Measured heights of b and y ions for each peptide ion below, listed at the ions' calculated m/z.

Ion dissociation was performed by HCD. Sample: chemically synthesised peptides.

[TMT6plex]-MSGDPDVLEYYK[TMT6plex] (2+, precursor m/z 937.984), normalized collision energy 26
361.211 10 b1
376.276 11 y1
448.243 4 b2
505.264 3 b3
539.339 9 y2
620.291 100 b4
702.402 13 y3
831.445 7 y4
832.371 20 b6
931.439 7 b7
944.529 7 y5
1043.597 16 y6
1173.566 10 b9
1255.677 75 y8
1336.629 6 b10
1370.704 2 y9
1427.726 2 y10
1499.693 4 b11
1514.758 10 y11

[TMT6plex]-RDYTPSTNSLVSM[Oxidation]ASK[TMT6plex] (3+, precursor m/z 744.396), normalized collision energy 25
376.276 15 y1
384.710 15 y5^2+
434.244 8 y6^2+
463.308 31 y2
501.298 4 b2
534.345 27 y3
582.796 4 b8^2+
626.312 19 b9^2+
681.380 15 y4
682.854 58 b10^2+
732.388 100 b11^2+
733.890 19 y12^2+
765.409 8 b4
768.412 58 y5
775.904 23 b12^2+
849.422 23 b13^2+
867.481 23 y6
884.940 27 b14^2+
928.456 8 b15^2+
1364.701 8 b10
1463.769 8 b11

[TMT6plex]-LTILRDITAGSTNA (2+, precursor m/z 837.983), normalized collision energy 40
204.098 42 y2
305.146 11 y3
343.254 100 b1
444.302 71 b2
557.386 91 b3
613.887 20 b9^2+
642.398 58 b10^2+
670.470 71 b4
685.914 42 b11^2+
736.438 31 b12^2+
793.459 37 b13^2+
826.571 20 b5
941.598 26 b6
1118.580 17 y11
1283.788 11 b10
1332.712 35 y13

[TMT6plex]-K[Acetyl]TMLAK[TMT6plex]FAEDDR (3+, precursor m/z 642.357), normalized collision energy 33
175.119 65 y1
290.146 100 y2
400.276 14 b1
405.173 8 y3
501.323 4 b2
555.293 3 y7^2+
587.375 13 b6^2+
590.812 3 y8^2+
605.253 2 y5
632.364 7 b3
660.909 8 b7^2+
696.428 6 b8^2+
712.874 1 y10^2+
745.448 4 b4
752.321 3 y6
760.949 6 b9^2+
763.398 7 y11^2+
816.485 2 b5
818.463 44 b10^2+
875.976 20 b11^2+

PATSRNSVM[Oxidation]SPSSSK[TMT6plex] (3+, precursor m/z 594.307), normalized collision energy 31
367.716 88 y5^2+
376.276 37 y1
407.214 23 b8^2+
411.232 19 y6^2+
463.308 58 y2
480.732 51 b9^2+
524.248 19 b10^2+
550.340 79 y3
637.372 58 y4
734.425 100 y5
806.912 40 y13^2+
813.421 28 b8
821.457 37 y6
842.430 26 y14^2+
960.457 23 b9
1047.489 26 b10

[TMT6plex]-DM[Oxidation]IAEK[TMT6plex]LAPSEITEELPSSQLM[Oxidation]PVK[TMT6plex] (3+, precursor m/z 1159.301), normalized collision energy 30
376.276 17 y1
572.397 48 y3
581.831 4 b6^2+
616.350 26 y9^2+
638.373 9 b7^2+
672.892 4 y10^2+
673.891 22 b8^2+
719.432 13 y4
830.455 9 b11^2+
832.516 9 y5
886.997 17 b12^2+
937.521 13 b13^2+
960.575 4 y6
1002.042 22 b14^2+
1047.607 4 y7
1065.564 9 y17^2+
1066.563 65 b15^2+
1123.105 100 b16^2+
1231.692 65 y9
1322.693 9 b20^2+
1344.776 9 y10
1346.775 13 b8
1379.235 13 b21^2+
1452.753 9 b22^2+

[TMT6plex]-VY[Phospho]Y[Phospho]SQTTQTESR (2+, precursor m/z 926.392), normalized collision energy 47
175.119 68 y1
262.151 100 y2
329.239 77 b1
391.194 16 y3
492.241 19 y4
572.268 52 b2
620.300 13 y5
721.348 18 y6
815.298 16 b3
822.395 15 y7
950.454 11 y8

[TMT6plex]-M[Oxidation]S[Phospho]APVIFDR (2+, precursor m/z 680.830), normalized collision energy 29
175.119 100 y1
290.146 8 y2
377.206 14 b1
437.214 14 y3
544.204 14 b2
550.298 10 y4
615.241 4 b3
746.420 33 y6
811.362 7 b5
817.457 46 y7
924.446 7 b6
984.455 3 y8
1071.515 3 b7
1186.542 8 b8

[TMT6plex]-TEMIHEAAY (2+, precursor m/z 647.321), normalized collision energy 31
182.081 4 y1
253.118 4 y2
421.226 63 b5^2+
460.260 6 b2
485.747 100 b6^2+
521.265 71 b7^2+
556.784 24 b8^2+
590.257 3 y5
591.301 26 b3
704.385 76 b4
841.444 9 b5
970.487 2 b6

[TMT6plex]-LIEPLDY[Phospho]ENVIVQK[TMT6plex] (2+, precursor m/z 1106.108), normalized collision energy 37
343.254 89 b1
376.276 51 y1
456.338 61 b2
504.334 47 y2
585.381 100 b3
603.403 49 y3
682.434 7 b4
716.487 29 y4
795.518 13 b5
815.555 6 y5
910.545 27 b6
929.598 9 y6
1058.641 4 y7
1153.574 4 b7
1282.617 4 b8
1301.670 7 y8
1396.660 8 b9
1416.697 4 y9
1495.728 6 b10
1529.781 3 y10
1608.812 4 b11
1626.834 11 y11

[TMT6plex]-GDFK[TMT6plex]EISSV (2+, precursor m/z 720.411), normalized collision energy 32
118.086 1 y1
205.118 5 y2
287.192 8 b1
292.150 3 y3
402.219 63 b2
453.776 16 b4^2+
518.297 100 b5^2+
549.287 5 b3
574.839 98 b6^2+
618.355 78 b7^2+
661.871 53 b8^2+
891.535 4 y6
1038.603 19 y7
1148.672 1 b6
1153.630 2 y8